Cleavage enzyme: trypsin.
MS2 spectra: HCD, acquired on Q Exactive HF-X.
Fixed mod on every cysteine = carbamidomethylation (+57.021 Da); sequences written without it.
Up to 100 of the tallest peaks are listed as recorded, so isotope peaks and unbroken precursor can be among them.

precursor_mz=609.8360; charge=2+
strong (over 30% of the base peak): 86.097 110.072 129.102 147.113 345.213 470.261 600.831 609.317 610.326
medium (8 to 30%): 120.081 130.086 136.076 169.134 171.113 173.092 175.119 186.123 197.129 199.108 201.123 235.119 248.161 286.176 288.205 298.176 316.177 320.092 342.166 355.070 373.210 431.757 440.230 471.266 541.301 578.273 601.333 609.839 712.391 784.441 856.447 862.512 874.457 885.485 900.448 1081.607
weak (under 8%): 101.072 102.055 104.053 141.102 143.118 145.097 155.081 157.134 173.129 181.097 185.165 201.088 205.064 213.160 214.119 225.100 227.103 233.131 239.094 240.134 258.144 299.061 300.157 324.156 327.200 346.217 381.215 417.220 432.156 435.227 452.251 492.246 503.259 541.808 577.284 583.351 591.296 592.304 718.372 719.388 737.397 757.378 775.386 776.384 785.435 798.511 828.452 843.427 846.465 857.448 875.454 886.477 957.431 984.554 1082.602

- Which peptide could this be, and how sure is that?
  * HPVTPWGVPTK (confidence 0.99)

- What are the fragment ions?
  110.072 (immonium H); 129.102 (y1-H2O); 130.086 (y1-NH3); 147.113 (y1); 235.119 (b2); 248.161 (y2); 298.176 (int. PVT); 316.177 (b3-H2O); 327.200 (y3-H2O); 345.213 (y3); 346.217 (y3 iso1); 417.220 (b4-H2O); 440.230 (int. PWGV); 541.301 (y10 2+); 541.808 (y10 2+ iso1); 600.831 (parent-H2O 2+); 601.333 (parent-H2O 2+ iso1); 609.839 (parent 2+); 718.372 (b6); 757.378 (b7-H2O); 775.386 (b7); 776.384 (b7 iso1); 784.441 (y7); 846.465 (a8); 856.447 (b8-H2O); 857.448 (b8-H2O iso1); 874.457 (b8); 875.454 (b8 iso1); 885.485 (y8); 984.554 (y9); 1081.607 (y10); 1082.602 (y10 iso1)

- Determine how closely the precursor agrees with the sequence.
  Compared with the calculated m/z (609.8351), the error amounts to +1.4 ppm.

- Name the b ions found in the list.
  b2, b6, b7 and b8.